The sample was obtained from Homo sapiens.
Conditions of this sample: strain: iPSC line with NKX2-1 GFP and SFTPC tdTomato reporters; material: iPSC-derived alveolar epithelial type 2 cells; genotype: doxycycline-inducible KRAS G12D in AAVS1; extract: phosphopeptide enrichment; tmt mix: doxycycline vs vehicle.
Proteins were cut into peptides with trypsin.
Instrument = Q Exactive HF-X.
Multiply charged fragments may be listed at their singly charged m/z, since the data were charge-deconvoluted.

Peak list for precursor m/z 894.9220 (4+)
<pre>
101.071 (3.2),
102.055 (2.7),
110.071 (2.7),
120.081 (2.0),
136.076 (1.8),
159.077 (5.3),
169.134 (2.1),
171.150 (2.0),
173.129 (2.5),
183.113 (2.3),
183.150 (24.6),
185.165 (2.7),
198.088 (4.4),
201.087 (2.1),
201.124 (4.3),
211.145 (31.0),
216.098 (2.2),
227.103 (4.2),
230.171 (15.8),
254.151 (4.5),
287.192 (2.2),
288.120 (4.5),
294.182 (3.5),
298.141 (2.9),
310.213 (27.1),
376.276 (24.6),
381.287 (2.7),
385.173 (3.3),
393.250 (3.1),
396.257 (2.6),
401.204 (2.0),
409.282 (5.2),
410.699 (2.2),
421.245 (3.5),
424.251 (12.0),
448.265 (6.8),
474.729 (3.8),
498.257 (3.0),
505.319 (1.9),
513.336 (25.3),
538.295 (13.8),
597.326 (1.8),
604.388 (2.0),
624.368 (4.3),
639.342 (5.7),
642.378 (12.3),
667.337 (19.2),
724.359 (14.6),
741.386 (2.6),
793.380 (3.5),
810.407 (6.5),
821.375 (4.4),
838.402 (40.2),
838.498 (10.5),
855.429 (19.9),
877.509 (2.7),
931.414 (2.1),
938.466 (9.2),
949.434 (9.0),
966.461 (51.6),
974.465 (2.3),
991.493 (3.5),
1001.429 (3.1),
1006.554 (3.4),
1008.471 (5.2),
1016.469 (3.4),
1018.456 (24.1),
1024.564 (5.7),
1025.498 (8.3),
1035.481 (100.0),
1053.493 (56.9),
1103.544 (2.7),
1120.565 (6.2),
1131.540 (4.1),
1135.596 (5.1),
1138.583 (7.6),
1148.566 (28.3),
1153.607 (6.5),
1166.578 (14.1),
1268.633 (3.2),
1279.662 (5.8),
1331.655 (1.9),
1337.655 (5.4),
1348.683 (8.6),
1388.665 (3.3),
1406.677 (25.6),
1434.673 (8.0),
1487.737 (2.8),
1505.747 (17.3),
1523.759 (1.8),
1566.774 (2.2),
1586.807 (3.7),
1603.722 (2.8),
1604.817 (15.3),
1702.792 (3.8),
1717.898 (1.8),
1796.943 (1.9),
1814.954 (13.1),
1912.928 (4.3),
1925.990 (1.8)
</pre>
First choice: [+229.1629]-GHNEGNQSLISAEPIVVS[+79.9663]S[+79.9663]DEEGPVEHK[+229.1629] - highly likely, 95%
Intensity explained: 80% | Cleavages seen: 19 of 27 | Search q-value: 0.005 | Source protein: Sentrin-specific protease 7 (SENP7, Q9BQF6) | Location: 426-453 | Species: Homo sapiens | Observed mass: 3575.659 Da
Peak annotations: 101.071: imm(Q); 102.055: imm(E); 110.071: imm(H); 159.077: int. SA; 173.129: int. SL-CO; 183.113: int. SL-H2O; 183.150: int. PI-CO; 198.088: int. QS-H2O; 201.087: int. AE; 201.124: int. SL; 211.145: int. PI; 216.098: int. QS; 227.103: int. EP; 230.171: cleaved tag; 254.151: int. GPV; 287.192: b1; 288.120: int. SAE; 298.141: int. AEP; 310.213: int. PIV; 376.276: y1; 385.173: int. SAEP; 396.257: a2; 401.204: int. ISAE; 409.282: int. PIVV; 410.699: b6-H2O²⁺; 424.251: b2; 448.265: y6²⁺; 474.729: b7-H2O²⁺; 513.336: y2; 538.295: b3; 624.368: y3-H2O; 639.342: a4; 642.378: y3; 667.337: b4; 724.359: b5; 810.407: a6; 821.375: b6-NH3; 838.402: b6; 838.498: y5; 877.509: y6-H2O; 938.466: a7; 949.434: b7-NH3; 966.461: b7; 1006.554: y7-H2O; 1024.564: y7; 1025.498: a8; 1035.481: b8-H2O; 1053.493: b8; 1135.596: y8-H2O; 1138.583: a9; 1148.566: b9-H2O; 1153.607: y8; 1166.578: b9; 1268.633: y9; 1279.662: b10; 1337.655: y10-H3PO4; 1348.683: b11-H2O; 1406.677: y24-H3PO4²⁺; 1566.774: b13; 1603.722: y12-H3PO4; 1702.792: y13-H3PO4; 1912.928: y15-H3PO4